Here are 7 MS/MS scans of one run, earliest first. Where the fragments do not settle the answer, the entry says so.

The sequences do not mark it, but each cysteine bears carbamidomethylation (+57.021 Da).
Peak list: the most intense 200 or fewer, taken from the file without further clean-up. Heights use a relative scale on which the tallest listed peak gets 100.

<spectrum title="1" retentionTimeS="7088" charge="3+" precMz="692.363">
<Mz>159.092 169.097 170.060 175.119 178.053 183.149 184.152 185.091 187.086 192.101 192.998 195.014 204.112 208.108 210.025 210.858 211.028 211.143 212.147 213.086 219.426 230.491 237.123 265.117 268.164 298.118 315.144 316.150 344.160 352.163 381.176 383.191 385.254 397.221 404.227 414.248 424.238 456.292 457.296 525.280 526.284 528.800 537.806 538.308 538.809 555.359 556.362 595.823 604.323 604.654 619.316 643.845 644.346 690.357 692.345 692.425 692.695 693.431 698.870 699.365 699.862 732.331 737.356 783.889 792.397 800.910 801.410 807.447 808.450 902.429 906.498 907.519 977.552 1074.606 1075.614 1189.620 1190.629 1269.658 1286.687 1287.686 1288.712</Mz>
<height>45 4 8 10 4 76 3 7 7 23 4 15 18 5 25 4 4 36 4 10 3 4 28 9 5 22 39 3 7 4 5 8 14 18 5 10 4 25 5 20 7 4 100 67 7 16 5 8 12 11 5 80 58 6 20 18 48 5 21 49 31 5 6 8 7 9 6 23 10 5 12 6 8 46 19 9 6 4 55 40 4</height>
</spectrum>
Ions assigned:
* 537.806 = y10^2+
* 643.845 = y12^2+
* 183.149 = PI-CO internal
* 538.308 = y10^2+ 13C
* 644.346 = y12^2+ 13C
* 1286.687 = y12
* 699.365 = y13-NH3^2+
* 1074.606 = y10
* 159.092 = W immonium
* 1287.686 = y12 13C
* 315.144 = WQ internal
* 211.143 = PI internal
* 699.862 = y13-NH3^2+ 13C
* 237.123 = a2
* 456.292 = y4
* 807.447 = y7
* 698.870 = y13-H2O^2+
* 525.280 = PIWQ internal
* 1075.614 = y10 13C
* 397.221 = PIW internal
* 555.359 = y5
* 385.254 = y3
* 604.323 = y16^3+
* 604.654 = y16^3+ 13C
* 175.119 = y1
* 213.086 = PD internal
* 808.450 = y7 13C
* 800.910 = y14^2+
* 265.117 = b2
* 1189.620 = y11
* 383.191 = DPAV internal
* 977.552 = y9
* 344.160 = b3-H2O
* 792.397 = y14-NH3^2+
* 185.091 = PD-CO internal
* 526.284 = PIWQ internal 13C
* 538.809 = y10^2+ 13C2
* 737.356 = PIWQPD internal
* 801.410 = y14^2+ 13C
* 1190.629 = y11 13C
* 268.164 = PAV internal
* 619.316 = PAVDHV internal
* 457.296 = y4 13C
* 556.362 = y5 13C
* 404.227 = y7^2+
* 381.176 = PDPA internal
* 1269.658 = y12-NH3
* 352.163 = VDH internal
* 528.800 = y10-H2O^2+
* 169.097 = PA internal
* 212.147 = PI internal 13C
* 184.152 = PI-CO internal 13C
* 316.150 = WQ internal 13C
Interpretation: YTPIWQPDPAVDHVAPLR (firm, 99%)
Modifications: none

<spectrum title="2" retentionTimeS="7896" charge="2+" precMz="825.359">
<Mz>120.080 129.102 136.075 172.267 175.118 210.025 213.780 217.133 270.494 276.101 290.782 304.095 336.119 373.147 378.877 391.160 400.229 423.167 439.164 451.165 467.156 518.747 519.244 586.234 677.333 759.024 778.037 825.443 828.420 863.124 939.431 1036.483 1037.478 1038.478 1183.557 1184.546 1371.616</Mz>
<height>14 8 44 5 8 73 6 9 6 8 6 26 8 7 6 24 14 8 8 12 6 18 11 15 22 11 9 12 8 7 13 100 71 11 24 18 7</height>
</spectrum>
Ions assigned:
* 1036.483 = y9
* 1037.478 = y9 13C
* 136.075 = Y immonium
* 304.095 = N[Deamidated]GM internal
* 1183.557 = y10
* 677.333 = y6
* 518.747 = y9^2+
* 120.080 = F immonium
* 400.229 = y4
* 939.431 = y8
* 451.165 = N[Deamidated]GMF internal
* 1038.478 = y9 13C2
* 519.244 = y9^2+ 13C
* 439.164 = a4
* 336.119 = b3
* 175.118 = y1
* 1371.616 = y12
* 467.156 = b4
Interpretation: YN[Deamidated]GMFPFDYNGPAR (good, 90%)
Modifications: deamidation on N2

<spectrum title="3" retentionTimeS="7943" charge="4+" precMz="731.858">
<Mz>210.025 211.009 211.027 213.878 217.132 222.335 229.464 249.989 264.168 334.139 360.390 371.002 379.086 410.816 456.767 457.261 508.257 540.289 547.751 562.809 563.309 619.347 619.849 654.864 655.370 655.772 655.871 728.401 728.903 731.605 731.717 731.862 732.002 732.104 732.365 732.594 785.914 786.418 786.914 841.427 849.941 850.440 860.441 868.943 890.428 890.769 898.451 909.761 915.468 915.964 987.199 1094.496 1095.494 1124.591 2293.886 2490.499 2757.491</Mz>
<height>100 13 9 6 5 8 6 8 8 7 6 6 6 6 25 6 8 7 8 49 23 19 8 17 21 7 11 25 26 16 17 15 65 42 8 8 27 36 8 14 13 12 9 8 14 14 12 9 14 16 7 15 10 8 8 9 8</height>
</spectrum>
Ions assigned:
* 562.809 = y9^2+
* 786.418 = y13^2+ 13C
* 785.914 = y13^2+
* 728.903 = y12^2+ 13C
* 728.401 = y12^2+
* 456.767 = y7^2+
* 563.309 = y9^2+ 13C
* 655.370 = y11^2+ 13C
* 619.347 = y10^2+
* 654.864 = y11^2+
* 915.964 = y15^2+ 13C
* 731.605 = parent^4+
* 1094.496 = b9
* 731.862 = parent^4+ 13C
* 841.427 = y14-NH3^2+
* 915.468 = y15^2+
* 849.941 = y14^2+
* 850.440 = y14^2+ 13C
* 655.871 = y11^2+ 13C2
* 1095.494 = b9 13C
* 1124.591 = y9
* 619.849 = y10^2+ 13C
* 547.751 = b9^2+
* 786.914 = y13^2+ 13C2
* 334.139 = DFA internal
* 540.289 = y4-NH3
Interpretation: TGPFDRQYEMQDFALPDLELERPR selected as M+1 (good, 90%)
Modifications: none
Organism: Trypanosoma cruzi

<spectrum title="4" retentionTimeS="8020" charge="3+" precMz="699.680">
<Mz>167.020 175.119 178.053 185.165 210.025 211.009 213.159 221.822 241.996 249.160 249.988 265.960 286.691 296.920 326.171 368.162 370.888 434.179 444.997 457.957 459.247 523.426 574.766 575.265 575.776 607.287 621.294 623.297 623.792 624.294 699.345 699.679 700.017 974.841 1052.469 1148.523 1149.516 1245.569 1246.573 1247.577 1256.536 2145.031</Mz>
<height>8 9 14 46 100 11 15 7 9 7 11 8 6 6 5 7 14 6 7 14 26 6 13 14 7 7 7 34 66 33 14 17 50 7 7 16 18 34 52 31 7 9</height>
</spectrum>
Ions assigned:
* 623.792 = y9^2+
* 1246.573 = y9
* 185.165 = a2
* 624.294 = y9^2+ 13C
* 1247.577 = y9 13C
* 459.247 = y3
* 1149.516 = y8
* 699.679 = parent^3+
* 213.159 = b2
* 575.265 = y8^2+
* 175.119 = y1
* 368.162 = GFY internal
* 1052.469 = y7
Interpretation: LVGTGFYIPPEWYN[Deamidated]HFR (good, 85%); else another sequence or form (speculative, 15%)
Modifications: deamidation on N14

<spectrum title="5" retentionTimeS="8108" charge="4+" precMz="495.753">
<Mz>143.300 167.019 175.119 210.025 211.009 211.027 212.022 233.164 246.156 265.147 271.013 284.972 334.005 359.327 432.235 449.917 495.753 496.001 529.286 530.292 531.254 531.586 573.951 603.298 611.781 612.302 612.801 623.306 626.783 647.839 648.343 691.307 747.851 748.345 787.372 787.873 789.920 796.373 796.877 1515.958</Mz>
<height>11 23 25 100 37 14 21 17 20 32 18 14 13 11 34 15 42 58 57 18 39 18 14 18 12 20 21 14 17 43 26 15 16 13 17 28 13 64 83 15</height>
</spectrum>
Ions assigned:
* 796.877 = y14^2+ 13C
* 796.373 = y14^2+
* 496.001 = parent^4+ 13C
* 529.286 = y4
* 495.753 = parent^4+
* 432.235 = y3
* 265.147 = y4^2+
* 787.873 = y14-H2O^2+ 13C
* 175.119 = y1
* 612.801 = b11^2+ 13C
* 246.156 = y2
* 612.302 = b11^2+
* 603.298 = b11-H2O^2+
* 530.292 = y4 13C
* 626.783 = y11^2+
* 787.372 = y14-H2O^2+
* 233.164 = a2
* 747.851 = y13^2+
* 691.307 = y12^2+
* 573.951 = y15^3+
Interpretation: LFKPLEEALSGVEPWAR with a calcium ion in place of two protons (+37.947 Da); the site is not settled (good, 90%)

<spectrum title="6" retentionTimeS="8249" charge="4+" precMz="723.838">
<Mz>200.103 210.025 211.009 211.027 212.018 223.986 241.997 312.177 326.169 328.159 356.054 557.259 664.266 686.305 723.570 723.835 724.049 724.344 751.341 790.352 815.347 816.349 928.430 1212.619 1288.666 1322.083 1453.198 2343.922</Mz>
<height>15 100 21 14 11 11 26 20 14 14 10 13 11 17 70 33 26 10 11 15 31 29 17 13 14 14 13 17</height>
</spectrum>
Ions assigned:
* 815.347 = y6
* 816.349 = y6 13C
* 312.177 = y2
* 686.305 = y5
* 928.430 = y7
* 200.103 = b2
* 326.169 = PVE internal
* 328.159 = b3
* 557.259 = y4
Interpretation: QAQPVEN[Deamidated]ESKFCAMLDLLEEMNHR selected as M+2 (fair, 70%); else QAQPVENESKFCAMLDLLEEMNHR selected as M+3 (speculative, 15%); else another sequence or form (speculative, 15%)
The 1 Da shift has two readings: isotope or deamidation.

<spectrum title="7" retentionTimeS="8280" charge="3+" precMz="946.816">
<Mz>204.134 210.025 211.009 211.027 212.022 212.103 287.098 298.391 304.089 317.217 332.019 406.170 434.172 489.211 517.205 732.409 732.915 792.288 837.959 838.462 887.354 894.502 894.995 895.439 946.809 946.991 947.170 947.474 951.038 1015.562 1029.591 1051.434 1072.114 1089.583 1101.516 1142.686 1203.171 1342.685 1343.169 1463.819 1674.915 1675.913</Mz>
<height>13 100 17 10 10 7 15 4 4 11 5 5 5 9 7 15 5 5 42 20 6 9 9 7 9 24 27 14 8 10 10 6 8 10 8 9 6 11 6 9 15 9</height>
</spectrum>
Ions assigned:
* 837.959 = y16^2+
* 838.462 = y16^2+ 13C
* 732.409 = y14^2+
* 287.098 = b3
* 1674.915 = y16
* 204.134 = y2
* 317.217 = y3
* 1029.591 = y10
* 1015.562 = y19^2+
* 946.809 = parent^3+
* 1463.819 = y14
* 894.502 = y17^2+
* 1675.913 = y16 13C
* 1142.686 = y11
* 951.038 = y18^2+
* 1072.114 = y20^2+
* 517.205 = b5-CH4SO
* 212.103 = PN internal
* 1051.434 = b9
* 732.915 = y14^2+ 13C
* 792.288 = b7-NH3
Interpretation: N[Deamidated]GNFM[Oxidation]DLELLPNPSHLEAVNSLVLGK (fair, 70%); else NGN[Deamidated]FM[Oxidation]DLELLPNPSHLEAVNSLVLGK (speculative, 15%)
The fragments leave the site open.

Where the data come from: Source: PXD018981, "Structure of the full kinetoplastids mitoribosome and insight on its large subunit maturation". Species listed for the study: Leishmania tarentolae and Trypanosoma cruzi cruzi. Enzyme used for proteolysis: trypsin. Mass spectrometer: Q Exactive.